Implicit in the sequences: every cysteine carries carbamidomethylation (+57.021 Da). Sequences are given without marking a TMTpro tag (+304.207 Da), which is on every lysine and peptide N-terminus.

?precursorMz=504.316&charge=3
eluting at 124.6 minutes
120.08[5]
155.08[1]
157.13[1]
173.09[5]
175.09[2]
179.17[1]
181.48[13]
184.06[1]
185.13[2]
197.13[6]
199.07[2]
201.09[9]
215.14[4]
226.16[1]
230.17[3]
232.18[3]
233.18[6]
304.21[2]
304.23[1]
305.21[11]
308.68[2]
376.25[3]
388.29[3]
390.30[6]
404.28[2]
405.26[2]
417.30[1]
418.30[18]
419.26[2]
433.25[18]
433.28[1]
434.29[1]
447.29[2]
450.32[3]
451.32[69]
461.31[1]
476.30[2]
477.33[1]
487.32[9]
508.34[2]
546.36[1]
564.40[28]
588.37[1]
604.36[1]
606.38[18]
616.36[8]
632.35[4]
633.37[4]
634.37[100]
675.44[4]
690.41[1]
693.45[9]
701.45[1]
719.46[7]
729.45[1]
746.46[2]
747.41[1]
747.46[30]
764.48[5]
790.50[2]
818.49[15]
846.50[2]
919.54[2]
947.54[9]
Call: LSEIAELK
Assignment confidence: confident
Mods: only the fixed ones | Chemical formula: C56[13C]14H121N11[15N]4O20 | Matched intensity: 76% | Bonds covered: 6 of 7 | Protein's organism: Mus musculus
What each peak is:
internal-IA-CO 157.13
internal-AE-CO 173.09
internal-IA 185.13
internal-AE 201.09
y1++ 226.16
intact tag 305.21
a1 390.30
b1 418.30
y1-NH3 434.29
y1 451.32
a2 477.33
b2-H2O 487.32
y2 564.40
a3 606.38
b3-H2O 616.36
b3 634.37
y3-H2O 675.44
y3 693.45
a4 719.46
b4-H2O 729.45
b4 747.46
y4 764.48
a5 790.50
b5 818.49
a6 919.54
b6 947.54

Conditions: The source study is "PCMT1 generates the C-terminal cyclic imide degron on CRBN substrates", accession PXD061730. Species in the dataset: Homo sapiens and Mus musculus. Experimental condition: run type: fraction series; material: hippocampus; tmt channels: wild type and Crbn knockout mice (4 each); fraction: 10. The protein sample was treated with trypsin for digestion. Instrument: Orbitrap Eclipse; fragmentation: HCD.